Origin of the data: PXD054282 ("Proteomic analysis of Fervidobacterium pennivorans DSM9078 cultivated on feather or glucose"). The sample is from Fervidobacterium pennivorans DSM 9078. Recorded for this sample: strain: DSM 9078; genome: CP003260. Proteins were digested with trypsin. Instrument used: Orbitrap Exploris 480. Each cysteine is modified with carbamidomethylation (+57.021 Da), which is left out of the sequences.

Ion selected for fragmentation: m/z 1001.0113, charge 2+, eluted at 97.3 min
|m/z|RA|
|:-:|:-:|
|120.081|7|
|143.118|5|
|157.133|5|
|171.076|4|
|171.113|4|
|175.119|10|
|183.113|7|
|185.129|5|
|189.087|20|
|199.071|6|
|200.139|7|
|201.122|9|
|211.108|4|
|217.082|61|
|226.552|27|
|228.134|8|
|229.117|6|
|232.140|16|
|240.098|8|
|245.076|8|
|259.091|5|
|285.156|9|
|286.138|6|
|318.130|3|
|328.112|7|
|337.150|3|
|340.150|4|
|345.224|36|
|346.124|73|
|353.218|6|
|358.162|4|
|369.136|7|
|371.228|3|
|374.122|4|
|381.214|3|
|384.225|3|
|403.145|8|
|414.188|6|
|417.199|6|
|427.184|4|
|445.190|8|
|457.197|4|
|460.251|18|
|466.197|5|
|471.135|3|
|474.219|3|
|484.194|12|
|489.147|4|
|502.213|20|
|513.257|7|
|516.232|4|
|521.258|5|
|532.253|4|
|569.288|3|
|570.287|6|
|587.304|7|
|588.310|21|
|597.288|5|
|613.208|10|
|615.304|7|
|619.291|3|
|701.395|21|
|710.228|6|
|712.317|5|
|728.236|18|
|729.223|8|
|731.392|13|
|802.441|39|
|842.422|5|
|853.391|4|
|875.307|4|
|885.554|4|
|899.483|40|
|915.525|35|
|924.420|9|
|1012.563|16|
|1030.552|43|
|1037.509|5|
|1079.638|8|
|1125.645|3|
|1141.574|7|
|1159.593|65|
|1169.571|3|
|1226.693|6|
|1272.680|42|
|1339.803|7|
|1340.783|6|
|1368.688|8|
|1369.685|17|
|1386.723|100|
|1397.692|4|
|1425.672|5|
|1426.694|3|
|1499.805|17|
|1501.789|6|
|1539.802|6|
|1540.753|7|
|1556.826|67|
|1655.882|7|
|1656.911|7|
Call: SEEVGINLEDLTLQDLGR, almost certain, 99%
Chemical formula: C84H141N23O33; Cleavages seen: 16 of 17; From protein: Chaperonin GroEL (groEL, H9U9J6); Residues: 300-317; Order not shown by the fragments: S1-E2
Peak assignments:
143.118  internal-GI-CO
171.113  internal-GI
175.119  y1
189.087  a2
199.071  b2-H2O
200.139  internal-IN-CO
201.122  internal-EV-CO
211.108  internal-EV-H2O
217.082  b2
228.134  internal-IN
229.117  internal-EV
232.140  y2
245.076  internal-ED
259.091  internal-EE
285.156  internal-GIN
286.138  internal-EVG
318.130  a3
328.112  b3-H2O
340.150  internal-EEV-H2O
345.224  y3
346.124  b3
358.162  internal-EEV
384.225  internal-VGIN
417.199  a4
427.184  b4-H2O
445.190  b4
460.251  y4
474.219  a5
502.213  b5
587.304  a6
588.310  y5
597.288  b6-H2O
615.304  b6
701.395  y6
712.317  b7-NH3
802.441  y7
842.422  b8
915.525  y8
1030.552  y9
1141.574  y10-H2O
1159.593  y10
1272.680  y11
1369.685  y12-NH3
1386.723  y12
1499.805  y13
1539.802  y14-NH3
1556.826  y14
1655.882  y15